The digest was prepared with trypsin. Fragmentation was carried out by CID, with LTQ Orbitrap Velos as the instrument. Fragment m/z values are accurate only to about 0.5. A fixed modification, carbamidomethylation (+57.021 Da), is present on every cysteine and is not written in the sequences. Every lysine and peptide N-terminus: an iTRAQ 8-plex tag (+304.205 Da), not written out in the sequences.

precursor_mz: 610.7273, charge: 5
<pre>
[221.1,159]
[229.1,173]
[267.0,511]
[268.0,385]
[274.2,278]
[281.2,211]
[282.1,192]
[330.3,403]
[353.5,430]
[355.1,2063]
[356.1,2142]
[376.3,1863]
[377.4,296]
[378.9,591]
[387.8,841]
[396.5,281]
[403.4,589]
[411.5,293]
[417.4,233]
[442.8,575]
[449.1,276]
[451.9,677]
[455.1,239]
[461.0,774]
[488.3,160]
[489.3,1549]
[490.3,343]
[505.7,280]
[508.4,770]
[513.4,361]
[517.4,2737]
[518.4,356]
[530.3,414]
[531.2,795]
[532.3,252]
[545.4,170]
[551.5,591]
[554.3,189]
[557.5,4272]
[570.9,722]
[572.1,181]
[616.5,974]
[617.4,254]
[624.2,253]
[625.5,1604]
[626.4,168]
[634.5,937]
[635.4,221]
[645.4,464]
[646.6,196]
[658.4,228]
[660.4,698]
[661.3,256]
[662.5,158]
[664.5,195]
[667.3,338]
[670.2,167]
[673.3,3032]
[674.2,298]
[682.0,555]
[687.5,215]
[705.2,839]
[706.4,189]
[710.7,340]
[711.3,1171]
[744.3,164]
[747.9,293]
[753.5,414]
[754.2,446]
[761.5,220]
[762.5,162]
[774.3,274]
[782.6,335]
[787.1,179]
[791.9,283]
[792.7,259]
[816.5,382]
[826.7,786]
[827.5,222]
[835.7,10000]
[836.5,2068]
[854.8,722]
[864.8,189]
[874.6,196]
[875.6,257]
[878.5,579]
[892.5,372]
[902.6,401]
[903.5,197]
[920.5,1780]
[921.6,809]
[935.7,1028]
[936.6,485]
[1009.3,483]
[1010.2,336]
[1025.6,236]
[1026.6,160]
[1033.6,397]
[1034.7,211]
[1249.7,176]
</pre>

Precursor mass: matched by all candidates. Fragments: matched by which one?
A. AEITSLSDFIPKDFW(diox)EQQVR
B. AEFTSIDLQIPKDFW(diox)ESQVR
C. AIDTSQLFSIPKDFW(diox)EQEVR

C

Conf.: fairly confident, 90%
Ions assigned: 274.2: y2 | 376.3: b1 | 377.4: b1 iso1 | 403.4: y3 | 489.3: b2 | 490.3: b2 iso1 | 517.4: b7++ | 531.2: y4 | 532.3: y4 iso1 | 557.5: y10+++ | 634.5: b9++ | 660.4: y5 | 661.3: y5 iso1 | 673.3: y13+++ | 835.7: y10++ | 878.5: y6 | 920.5: b6 | 921.6: b6 iso1 | 935.7: y12++ | 1033.6: b7 | 1034.7: b7 iso1